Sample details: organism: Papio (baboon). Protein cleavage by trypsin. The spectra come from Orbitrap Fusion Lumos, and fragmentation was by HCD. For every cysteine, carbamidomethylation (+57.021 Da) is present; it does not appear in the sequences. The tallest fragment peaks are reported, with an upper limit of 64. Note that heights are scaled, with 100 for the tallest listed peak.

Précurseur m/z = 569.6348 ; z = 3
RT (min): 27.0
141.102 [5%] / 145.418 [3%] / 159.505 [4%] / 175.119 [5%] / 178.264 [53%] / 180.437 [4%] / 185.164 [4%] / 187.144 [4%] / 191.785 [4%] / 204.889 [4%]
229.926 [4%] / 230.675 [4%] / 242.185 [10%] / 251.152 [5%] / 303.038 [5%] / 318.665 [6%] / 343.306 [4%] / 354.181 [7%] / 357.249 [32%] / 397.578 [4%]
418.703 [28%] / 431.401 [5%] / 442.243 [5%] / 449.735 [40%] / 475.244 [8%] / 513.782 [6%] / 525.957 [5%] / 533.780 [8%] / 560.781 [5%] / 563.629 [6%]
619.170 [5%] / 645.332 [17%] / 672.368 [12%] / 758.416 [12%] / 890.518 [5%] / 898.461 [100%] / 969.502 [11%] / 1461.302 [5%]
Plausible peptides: {"ARVDHGAEIITQSPGR": "90%"}
Modifications: none; Molecular formula: C71H119N25O24; Precursor mass error: -2.0 ppm; Cleavages seen: 7 of 15; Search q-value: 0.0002; Protein match: Microtubule-associated protein (MAP2, A0A8I5R684); Position in protein: 1940-1955; Stretches of unproven order: A1-D4, H5-G6, T11-G15
Peaks accounted for: 175.119 -> y1+, 318.665 -> b6++, 354.181 -> b7++, 418.703 -> b8++, 442.243 -> b4+, 475.244 -> b9++, 563.629 -> precursor-H2O+++, 645.332 -> y6+, 758.416 -> y7+